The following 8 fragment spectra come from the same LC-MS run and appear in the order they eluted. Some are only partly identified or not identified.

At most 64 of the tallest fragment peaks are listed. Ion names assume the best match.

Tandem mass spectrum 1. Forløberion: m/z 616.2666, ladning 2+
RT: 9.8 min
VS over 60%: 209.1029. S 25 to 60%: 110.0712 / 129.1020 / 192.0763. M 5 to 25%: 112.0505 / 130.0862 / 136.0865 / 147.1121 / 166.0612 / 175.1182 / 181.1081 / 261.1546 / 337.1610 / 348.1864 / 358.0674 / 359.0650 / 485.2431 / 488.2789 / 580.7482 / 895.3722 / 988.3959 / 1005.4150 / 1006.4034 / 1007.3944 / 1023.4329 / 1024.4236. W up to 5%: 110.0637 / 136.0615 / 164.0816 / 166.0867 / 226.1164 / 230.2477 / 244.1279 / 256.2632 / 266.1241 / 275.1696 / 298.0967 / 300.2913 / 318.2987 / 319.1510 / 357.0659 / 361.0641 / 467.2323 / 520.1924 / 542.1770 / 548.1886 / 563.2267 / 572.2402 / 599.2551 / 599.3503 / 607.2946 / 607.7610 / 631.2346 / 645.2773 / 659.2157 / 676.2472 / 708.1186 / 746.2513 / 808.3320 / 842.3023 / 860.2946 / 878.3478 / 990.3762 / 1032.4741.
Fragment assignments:
- y1 +K, 147.1121
- y2 +N, 261.1546
- y3 +S, 348.1864
- y4 +H, 485.2431
- y5 +C(+57.02), 645.2773
- y6 +Y, 808.3320
- y7 +S, 895.3722
- y8 +Q, 1023.4329
- y9^2 +H, 580.7482
- b2 +AH, 209.1029
- b3 +Q, 337.1610
- y1-H2O, 129.1020
- y1-NH3, 130.0862
- y2-NH3, 244.1279
- y4-H2O, 467.2323
- y7-NH3, 878.3478
- y8-H2O, 1005.4150
- y8-NH3, 1006.4034
- y9-NH3^2, 572.2402
- b3-H2O, 319.1510
- a2, 181.1081
- parent-NH3^2, 607.7610
- HQ internal, 266.1241
- C(+57.02)H internal, 298.0967
- SYC(+57.02)H internal, 548.1886
- Imm-H, 110.0712
Possible identities:
* AHQSYC(+57.02)HSNK (confidence 99%)
Modified residues: carbamidomethylation on C6
Intensity explained: 65%

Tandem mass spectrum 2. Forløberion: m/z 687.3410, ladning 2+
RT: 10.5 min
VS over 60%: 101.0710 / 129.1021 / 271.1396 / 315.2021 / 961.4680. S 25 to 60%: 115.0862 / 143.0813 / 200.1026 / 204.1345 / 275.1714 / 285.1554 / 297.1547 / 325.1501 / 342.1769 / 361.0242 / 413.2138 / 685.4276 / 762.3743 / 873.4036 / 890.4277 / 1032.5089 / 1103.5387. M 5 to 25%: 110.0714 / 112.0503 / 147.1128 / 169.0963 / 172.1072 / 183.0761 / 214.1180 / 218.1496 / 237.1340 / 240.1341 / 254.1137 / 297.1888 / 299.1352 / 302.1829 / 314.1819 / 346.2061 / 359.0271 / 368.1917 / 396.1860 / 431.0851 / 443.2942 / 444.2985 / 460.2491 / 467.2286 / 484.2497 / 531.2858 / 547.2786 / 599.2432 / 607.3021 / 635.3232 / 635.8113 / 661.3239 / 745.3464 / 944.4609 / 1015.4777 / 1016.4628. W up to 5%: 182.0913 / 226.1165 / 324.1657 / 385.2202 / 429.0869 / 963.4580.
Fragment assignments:
- y1 +K, 147.1128
- y2 +G, 204.1345
- y3 +A, 275.1714
- y4 +A, 346.2061
- y5 +N, 460.2491
- y6 +S, 547.2786
- y7 +N, 661.3239
- y8 +T, 762.3743
- y9 +Q, 890.4277
- y10 +A, 961.4680
- y11 +A, 1032.5089
- y12 +A, 1103.5387
- b2 +AA, 143.0813
- b3 +Q, 271.1396
- b4 +A, 342.1769
- b5 +A, 413.2138
- b6 +A, 484.2497
- y1-H2O, 129.1021
- y8-NH3, 745.3464
- y9-NH3, 873.4036
- y11-NH3, 1015.4777
- y13-H2O^2, 607.3021
- b3-NH3, 254.1137
- b4-H2O, 324.1657
- b4-NH3, 325.1501
- b5-NH3, 396.1860
- b6-NH3, 467.2286
- a2, 115.0862
- a4, 314.1819
- a5, 385.2202
- AQ-CO internal, 172.1072
- AQ internal, 200.1026
- AAA internal, 214.1180
- Imm-Q, 101.0710
Possible identities:
* AAQAAAQTNSNAAGK (confidence 99%)
Modified residues: none
Intensity explained: 72%

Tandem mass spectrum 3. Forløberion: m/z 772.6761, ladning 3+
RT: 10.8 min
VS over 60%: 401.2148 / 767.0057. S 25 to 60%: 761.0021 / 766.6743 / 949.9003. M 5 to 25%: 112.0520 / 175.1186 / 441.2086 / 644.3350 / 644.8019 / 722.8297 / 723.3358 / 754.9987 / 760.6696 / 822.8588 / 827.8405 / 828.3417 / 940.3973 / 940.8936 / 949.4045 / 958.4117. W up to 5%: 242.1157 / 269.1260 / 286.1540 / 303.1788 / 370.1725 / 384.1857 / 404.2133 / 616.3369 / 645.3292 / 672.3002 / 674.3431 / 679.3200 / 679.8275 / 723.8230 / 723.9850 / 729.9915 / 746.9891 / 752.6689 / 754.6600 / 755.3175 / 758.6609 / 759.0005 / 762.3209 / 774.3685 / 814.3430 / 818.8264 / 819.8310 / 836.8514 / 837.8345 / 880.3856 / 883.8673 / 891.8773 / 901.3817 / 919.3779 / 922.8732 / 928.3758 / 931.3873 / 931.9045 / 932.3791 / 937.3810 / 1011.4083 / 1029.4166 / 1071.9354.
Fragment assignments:
- y1 +R, 175.1186
- y3 +PE, 401.2148
- y5 +KD, 644.3350
- y13^2, 822.8588
- y14^2 +D, 880.3856
- b2 +ER, 286.1540
- b5 +DRD, 672.3002
- b8 +NQD, 1029.4166
- b13^2, 836.8514
- b15^2 +KD, 958.4117
- y3-NH3, 384.1857
- y13-NH3^2, 814.3430
- b2-NH3, 269.1260
- b8-H2O, 1011.4083
- b13-H2O^2, 827.8405
- b13-NH3^2, 828.3417
- b14-H2O^2, 891.8773
- b15-H2O^2, 949.4045
- b15-NH3^2, 949.9003
- parent-H2O^3, 766.6743
- parent-NH3^3, 767.0057
Possible identities:
* ERDRDNQDREENDKDPER (confidence 90%)
Modified residues: none
Intensity explained: 63%

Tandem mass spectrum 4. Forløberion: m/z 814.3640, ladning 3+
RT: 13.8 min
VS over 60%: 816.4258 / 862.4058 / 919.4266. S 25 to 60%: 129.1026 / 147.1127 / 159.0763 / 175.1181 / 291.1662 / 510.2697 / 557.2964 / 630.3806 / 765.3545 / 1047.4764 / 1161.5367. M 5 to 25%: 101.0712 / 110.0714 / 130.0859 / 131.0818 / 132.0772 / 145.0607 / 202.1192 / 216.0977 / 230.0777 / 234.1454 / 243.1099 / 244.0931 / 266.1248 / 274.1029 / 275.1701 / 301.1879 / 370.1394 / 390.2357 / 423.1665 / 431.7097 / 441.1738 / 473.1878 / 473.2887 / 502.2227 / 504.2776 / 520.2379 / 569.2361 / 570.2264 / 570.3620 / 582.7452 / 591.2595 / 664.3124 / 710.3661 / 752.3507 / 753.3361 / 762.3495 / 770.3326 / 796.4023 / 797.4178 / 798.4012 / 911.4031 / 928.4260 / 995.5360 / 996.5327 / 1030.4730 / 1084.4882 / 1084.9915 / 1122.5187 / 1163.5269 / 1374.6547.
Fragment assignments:
- y1 +K, 147.1127
- y2 +S, 234.1454
- y3 +G, 291.1662
- y4 +V, 390.2357
- y5 +N, 504.2776
- y6 +C(+57.02), 664.3124
- y7 +T, 765.3545
- y8 +P, 862.4058
- y8^2, 431.7097
- y9 +G, 919.4266
- y10 +Q, 1047.4764
- y11 +N, 1161.5367
- y13 +NV, 1374.6547
- y21^2, 1084.4882
- b2 +TG, 159.0763
- b3 +N(+0.98), 274.1029
- b12^2, 591.2595
- y1-H2O, 129.1026
- y1-NH3, 130.0859
- y10-NH3, 1030.4730
- b5-H2O, 370.1394
- b6-H2O, 441.1738
- b7-H2O, 569.2361
- b7-NH3, 570.2264
- b12-NH3^2, 582.7452
- b15-NH3^2, 753.3361
- a2, 131.0818
- GS internal, 145.0607
- QS internal, 216.0977
- GN(+0.98)G internal, 230.0777
- QN internal, 243.1099
- QH internal, 266.1248
- Imm-Q, 101.0712
- Imm-H, 110.0714
- y21^2 M+1, 1084.9915
Possible identities:
* TGN(+0.98)GGAQSQHQNVNQGPTC(+57.02)NVGSK (confidence 85%)
Modified residues: deamidation on N3 and carbamidomethylation on C19
Intensity explained: 59%

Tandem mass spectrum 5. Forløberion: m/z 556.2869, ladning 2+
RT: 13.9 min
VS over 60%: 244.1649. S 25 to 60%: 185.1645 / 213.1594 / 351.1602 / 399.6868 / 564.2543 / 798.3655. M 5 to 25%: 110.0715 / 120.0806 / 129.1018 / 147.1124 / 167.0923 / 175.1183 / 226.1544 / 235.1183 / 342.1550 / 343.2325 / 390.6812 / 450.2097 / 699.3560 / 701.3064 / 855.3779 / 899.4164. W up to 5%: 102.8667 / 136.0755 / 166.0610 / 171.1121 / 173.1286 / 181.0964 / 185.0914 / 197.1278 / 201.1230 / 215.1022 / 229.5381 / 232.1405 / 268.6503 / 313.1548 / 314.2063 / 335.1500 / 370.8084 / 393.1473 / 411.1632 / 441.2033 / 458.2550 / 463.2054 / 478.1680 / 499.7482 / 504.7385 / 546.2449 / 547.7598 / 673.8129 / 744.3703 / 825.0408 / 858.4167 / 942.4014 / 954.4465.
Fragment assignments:
- y1 +R, 175.1183
- y2 +C(+57.02), 335.1500
- y3 +Q, 463.2054
- y4 +T, 564.2543
- y5 +H, 701.3064
- y5^2, 351.1602
- y6 +P, 798.3655
- y6^2, 399.6868
- y7 +T, 899.4164
- y7^2, 450.2097
- y8^2 +V, 499.7482
- b2 +LV, 213.1594
- b3 +T, 314.2063
- y4-H2O, 546.2449
- y5-H2O^2, 342.1550
- y6-H2O^2, 390.6812
- y7-H2O^2, 441.2033
- a2, 185.1645
- VT-CO internal, 173.1286
- VT internal, 201.1230
- PH internal, 235.1183
- Imm-H, 110.0715
Possible identities:
* LVTPHTQC(+57.02)R (confidence 99%)
Modified residues: carbamidomethylation on C8
Intensity explained: 61%

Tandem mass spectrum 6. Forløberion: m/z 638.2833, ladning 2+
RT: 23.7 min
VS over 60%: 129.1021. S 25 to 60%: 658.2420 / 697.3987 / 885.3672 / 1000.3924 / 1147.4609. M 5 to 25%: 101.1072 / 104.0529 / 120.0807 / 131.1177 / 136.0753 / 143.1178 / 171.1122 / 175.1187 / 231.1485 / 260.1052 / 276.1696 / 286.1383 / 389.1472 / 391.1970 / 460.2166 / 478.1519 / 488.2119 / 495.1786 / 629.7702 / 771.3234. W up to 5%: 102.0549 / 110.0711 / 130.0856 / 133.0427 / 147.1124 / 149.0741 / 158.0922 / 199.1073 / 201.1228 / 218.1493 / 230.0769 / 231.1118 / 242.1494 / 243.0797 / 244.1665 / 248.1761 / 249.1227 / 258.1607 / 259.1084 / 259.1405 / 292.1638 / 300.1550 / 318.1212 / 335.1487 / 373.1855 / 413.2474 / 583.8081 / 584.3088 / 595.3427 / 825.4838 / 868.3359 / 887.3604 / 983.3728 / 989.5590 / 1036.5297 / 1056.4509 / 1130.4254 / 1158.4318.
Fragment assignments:
- y1 +R, 175.1187
- y2 +C(+57.02), 335.1487
- y3 +C(+57.02), 495.1786
- y4 +Y, 658.2420
- y5 +L, 771.3234
- y6 +N, 885.3672
- y7 +D, 1000.3924
- y8 +F, 1147.4609
- b2 +KF, 276.1696
- b3 +D, 391.1970
- y1-NH3, 158.0922
- y2-NH3, 318.1212
- y3-NH3, 478.1519
- y6-NH3, 868.3359
- y7-NH3, 983.3728
- y8-NH3, 1130.4254
- b2-H2O, 258.1607
- b2-NH3, 259.1405
- b3-H2O, 373.1855
- b4-NH3, 488.2119
- a1, 101.1072
- a2, 248.1761
- parent-NH3^2, 629.7702
- DN internal, 230.0769
- Imm-F, 120.0807
- Imm-C(cam), 133.0427
- Imm-Y, 136.0753
Possible identities:
* KFDNLYC(+57.02)C(+57.02)R (confidence 99%)
Modified residues: carbamidomethylation on C7 and carbamidomethylation on C8
Intensity explained: 50%

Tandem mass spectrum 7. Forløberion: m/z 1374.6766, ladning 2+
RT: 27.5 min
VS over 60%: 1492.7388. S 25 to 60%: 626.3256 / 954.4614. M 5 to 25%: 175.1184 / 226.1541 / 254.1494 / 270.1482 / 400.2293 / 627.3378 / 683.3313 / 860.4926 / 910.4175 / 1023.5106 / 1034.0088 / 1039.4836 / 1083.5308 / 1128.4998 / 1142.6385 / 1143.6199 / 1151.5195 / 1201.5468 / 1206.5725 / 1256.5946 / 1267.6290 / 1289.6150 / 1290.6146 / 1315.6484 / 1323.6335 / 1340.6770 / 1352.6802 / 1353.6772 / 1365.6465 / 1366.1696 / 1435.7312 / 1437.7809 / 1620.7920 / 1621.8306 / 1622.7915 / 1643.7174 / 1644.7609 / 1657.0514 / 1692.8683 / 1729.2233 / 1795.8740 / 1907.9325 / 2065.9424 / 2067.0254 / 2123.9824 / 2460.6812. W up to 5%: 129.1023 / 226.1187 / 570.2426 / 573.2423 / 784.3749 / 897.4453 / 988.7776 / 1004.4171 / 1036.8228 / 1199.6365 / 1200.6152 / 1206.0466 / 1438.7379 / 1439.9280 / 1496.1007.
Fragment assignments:
- y1 +R, 175.1184
- y3 +PQ, 400.2293
- y5 +PE, 626.3256
- y8 +AAE, 897.4453
- y9 +G, 954.4614
- y12 +LAE, 1267.6290
- y15 +PGA, 1492.7388
- y19, 1907.9325
- y27^2, 1289.6150
- b8, 683.3313
- b9 +T, 784.3749
- b13, 1128.4998
- b14 +K, 1256.5946
- b15 +P, 1353.6772
- b11-H2O, 910.4175
- b12-H2O, 1039.4836
- parent-H2O^2, 1365.6465
- parent-NH3^2, 1366.1696
- PQ internal, 226.1187
- KP internal, 226.1541
Possible identities:
* LGPASAADTGSEAKPGALAEGAAEPEPQR (confidence 90%)
Modified residues: none
Intensity explained: 53%

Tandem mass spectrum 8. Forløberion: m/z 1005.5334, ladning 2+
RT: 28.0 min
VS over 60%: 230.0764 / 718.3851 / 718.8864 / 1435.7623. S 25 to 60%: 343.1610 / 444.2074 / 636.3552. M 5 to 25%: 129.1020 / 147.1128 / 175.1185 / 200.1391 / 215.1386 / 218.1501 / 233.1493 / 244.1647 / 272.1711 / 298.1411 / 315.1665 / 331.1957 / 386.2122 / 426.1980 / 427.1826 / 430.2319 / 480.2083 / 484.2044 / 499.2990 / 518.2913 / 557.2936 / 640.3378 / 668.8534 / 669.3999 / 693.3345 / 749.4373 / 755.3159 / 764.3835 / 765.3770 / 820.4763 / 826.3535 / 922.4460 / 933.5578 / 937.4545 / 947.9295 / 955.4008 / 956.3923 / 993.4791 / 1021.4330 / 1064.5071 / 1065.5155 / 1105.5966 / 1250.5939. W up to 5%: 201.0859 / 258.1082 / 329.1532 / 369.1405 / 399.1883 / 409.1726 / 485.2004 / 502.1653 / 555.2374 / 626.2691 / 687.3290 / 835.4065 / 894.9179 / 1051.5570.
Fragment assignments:
- y1 +R, 175.1185
- y2 +P, 272.1711
- y3 +N, 386.2122
- y4 +I, 499.2990
- y5 +H, 636.3552
- y6 +L, 749.4373
- y7 +A, 820.4763
- y8 +I, 933.5578
- y10 +GD, 1105.5966
- y12^2 +SS, 640.3378
- y13^2 +G, 668.8534
- y14 +V, 1435.7623
- y14^2, 718.3851
- y14^2 M+1, 718.8864
Possible identities:
* AIN(+0.98)FKVGSSGDIALHINPR (confidence 80%)
* AINFKVGSSGDIALHINPR via the M+1 peak (confidence 5%)
Deamidation and a 13C precursor both add about 1 Da.

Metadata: The analysed material came from Homo sapiens. The data were collected using HCD fragmentation.